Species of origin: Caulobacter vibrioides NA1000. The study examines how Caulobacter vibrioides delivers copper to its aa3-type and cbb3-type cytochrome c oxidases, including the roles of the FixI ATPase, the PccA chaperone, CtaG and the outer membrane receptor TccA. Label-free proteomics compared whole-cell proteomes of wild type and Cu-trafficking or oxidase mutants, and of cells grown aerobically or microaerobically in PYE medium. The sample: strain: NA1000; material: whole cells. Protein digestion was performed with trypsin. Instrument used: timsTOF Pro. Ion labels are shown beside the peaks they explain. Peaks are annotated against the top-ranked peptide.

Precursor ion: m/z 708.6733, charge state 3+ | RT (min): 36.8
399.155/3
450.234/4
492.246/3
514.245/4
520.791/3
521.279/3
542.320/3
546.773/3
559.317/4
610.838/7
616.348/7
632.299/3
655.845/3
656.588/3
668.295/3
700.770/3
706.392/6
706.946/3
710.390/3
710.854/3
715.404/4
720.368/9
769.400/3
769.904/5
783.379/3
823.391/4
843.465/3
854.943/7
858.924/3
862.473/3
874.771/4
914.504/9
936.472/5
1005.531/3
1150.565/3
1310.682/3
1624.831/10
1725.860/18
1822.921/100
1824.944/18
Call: no reliable match